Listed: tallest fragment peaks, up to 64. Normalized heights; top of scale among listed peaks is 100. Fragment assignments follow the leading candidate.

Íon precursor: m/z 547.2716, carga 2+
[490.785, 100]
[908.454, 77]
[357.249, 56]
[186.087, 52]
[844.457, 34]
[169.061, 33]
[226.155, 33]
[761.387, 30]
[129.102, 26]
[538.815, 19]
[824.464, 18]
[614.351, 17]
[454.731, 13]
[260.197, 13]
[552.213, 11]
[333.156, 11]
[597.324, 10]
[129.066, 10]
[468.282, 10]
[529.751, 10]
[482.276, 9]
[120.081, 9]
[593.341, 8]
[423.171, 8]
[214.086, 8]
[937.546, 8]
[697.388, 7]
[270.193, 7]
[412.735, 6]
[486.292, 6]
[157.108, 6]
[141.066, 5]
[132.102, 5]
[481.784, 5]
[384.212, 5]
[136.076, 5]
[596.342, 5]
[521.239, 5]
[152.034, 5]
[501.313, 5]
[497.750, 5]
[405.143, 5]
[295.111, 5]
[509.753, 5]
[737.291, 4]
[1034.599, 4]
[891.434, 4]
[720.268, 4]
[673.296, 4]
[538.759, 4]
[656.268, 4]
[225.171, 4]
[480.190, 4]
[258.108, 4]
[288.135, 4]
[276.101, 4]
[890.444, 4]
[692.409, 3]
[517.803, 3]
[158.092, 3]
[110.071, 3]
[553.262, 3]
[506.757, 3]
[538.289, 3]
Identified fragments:
  132.102 y1
  260.197 y2
  357.249 y3
  486.292 y4
  614.351 y5
  761.387 y6
  908.454 y7
  454.731 y7^2
  186.087 b2
  333.156 b3
  480.190 b4
  737.291 b6
  468.282 y4-18
  596.342 y5-18
  597.324 y5-17
  697.388 y6-64
  844.457 y7-64
  890.444 y7-18
  891.434 y7-17
  509.753 y8-18^2
  169.061 b2-17
  673.296 b6-64
  720.268 b6-17
  158.092 a2
  538.759 precursor-17^2
  226.155 int PK
  258.108 int QE
  276.101 int M(ox)Q
  295.111 int FM(ox)
  405.143 int M(ox)QE
  423.171 int QFM(ox)
  552.213 int FM(ox)QE
  120.081 immonium F
Hits:
- GQFM(ox)QEPKI - 0.99
Modified residues: oxidation on M4
Molecular formula: C48H76N12O15S
Calculated monoisotopic mass: 1092.5274 Da
Error: +1.2 ppm
Bonds covered: 7 of 8
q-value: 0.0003
From protein: Inter-alpha-trypsin inhibitor heavy chain H2 (ITIH2, P19823)
Protein's organism: Homo sapiens
Residues the ladder does not order: G1-Q2

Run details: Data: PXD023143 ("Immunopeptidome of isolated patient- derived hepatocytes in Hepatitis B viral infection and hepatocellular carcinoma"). The biological source of the sample is Homo sapiens. Recorded for this sample: extract: HLA-I bound peptides (immunoprecipitation). Note that the peptides were measured with no protease digestion. Fragmentation by HCD; spectra measured on Orbitrap Fusion Lumos.